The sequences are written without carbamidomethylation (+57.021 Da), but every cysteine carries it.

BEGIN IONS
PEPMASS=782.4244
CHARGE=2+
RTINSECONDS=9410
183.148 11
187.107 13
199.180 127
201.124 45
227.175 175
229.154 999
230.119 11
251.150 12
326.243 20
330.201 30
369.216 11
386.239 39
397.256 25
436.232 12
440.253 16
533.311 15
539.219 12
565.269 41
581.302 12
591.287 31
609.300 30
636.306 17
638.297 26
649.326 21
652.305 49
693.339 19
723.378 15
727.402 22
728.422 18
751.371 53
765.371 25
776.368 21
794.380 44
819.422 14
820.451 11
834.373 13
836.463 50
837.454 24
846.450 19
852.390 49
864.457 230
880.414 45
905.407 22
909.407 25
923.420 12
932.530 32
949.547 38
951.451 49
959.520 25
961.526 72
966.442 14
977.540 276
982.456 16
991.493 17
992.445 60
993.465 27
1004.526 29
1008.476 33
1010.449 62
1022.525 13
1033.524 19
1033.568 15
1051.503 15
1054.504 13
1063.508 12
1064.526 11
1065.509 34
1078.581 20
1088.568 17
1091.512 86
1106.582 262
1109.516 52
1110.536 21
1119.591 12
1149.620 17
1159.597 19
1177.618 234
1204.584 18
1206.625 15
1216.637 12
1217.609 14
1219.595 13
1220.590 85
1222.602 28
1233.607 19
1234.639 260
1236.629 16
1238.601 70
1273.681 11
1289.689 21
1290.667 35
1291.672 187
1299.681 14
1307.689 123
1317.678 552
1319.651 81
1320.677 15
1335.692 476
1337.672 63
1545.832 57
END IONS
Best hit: LLVSEGQHIEAGTPL
Probability correct: 99%
Modified residues: none
Mass error: +2.4 ppm
Bonds covered: 10 of 14
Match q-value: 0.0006
Protein match: DNA-directed RNA polymerase subunit beta' (rpoC, A0A0V8RY84)
Species: Schaalia odontolytica
Specificity: one end was not made by the enzyme
Order taken from the database: S4-E5, G6-Q7, P14-L15
Assignments:
ion	m/z
y2	229.154
y3	330.201
y10	1022.525
y12	1238.601
y13	1337.672
b2	227.175
b3	326.243
b7	727.402
b8	864.457
b9	977.540
b10	1106.582
b11	1177.618
b12	1234.639
b13	1335.692
y4-H2O	369.216
y5-H2O	440.253
y12-H2O	1220.590
y13-H2O	1319.651
b8-H2O	846.450
b10-H2O	1088.568
b12-H2O	1216.637
b12-NH3	1217.609
b13-H2O	1317.678
a2	199.180
a8	836.463
a9	949.547
a10	1078.581
a11	1149.620
a13	1307.689
int. VS	187.107
int. HI	251.150
int. GQHI	436.232

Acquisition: The sample comes from Schaalia odontolytica. Recorded for this sample: material: cell wall; medium: brain heart infusion (BHI) broth; time: 24 h growth; extract: mutanolysin-released cell wall proteins. Proteolytic enzyme: trypsin. The mass spectrometer was Orbitrap Fusion.